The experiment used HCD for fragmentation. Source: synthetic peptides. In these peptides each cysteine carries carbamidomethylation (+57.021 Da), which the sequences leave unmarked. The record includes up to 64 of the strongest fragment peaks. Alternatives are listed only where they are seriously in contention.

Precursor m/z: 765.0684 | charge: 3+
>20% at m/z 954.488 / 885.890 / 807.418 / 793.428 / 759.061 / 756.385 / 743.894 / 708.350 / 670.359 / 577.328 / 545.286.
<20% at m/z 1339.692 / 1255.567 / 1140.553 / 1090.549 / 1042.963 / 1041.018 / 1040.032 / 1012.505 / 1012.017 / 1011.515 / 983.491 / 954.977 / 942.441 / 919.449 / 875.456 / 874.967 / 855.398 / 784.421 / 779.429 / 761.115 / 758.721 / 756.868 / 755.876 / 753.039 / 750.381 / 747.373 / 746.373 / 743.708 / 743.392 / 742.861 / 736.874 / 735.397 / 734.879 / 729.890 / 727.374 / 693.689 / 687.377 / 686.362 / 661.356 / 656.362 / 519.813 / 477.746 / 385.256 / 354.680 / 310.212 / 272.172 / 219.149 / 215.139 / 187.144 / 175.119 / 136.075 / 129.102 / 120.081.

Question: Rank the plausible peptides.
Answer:
- ITLKKPLEDDGEFVYCLPR, probability 99%

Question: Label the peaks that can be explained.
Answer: immonium F 120.081, immonium Y 136.075, y1 175.119, a2 187.144, b2 215.139, y2 272.172, b3-H2O 310.212, y5++ 354.680, y3 385.256, y7++ 477.746, b9++ 519.813, y4 545.286, b10++ 577.328, b12-H2O++ 661.356, b12++ 670.359, y17+++ 693.689, y5 708.350, y18+++ 727.374, b13++ 743.894, parent-H2O+++ 759.061, b14-H2O++ 784.421, b14++ 793.428, y6 807.418, y14++ 855.398, b15++ 874.967, y15++ 919.449, y7 954.488, b16++ 954.977, y16++ 983.491, b17++ 1011.515, b17++ iso1 1012.017, y17++ 1040.032, y18++ 1090.549, y9 1140.553, y10 1255.567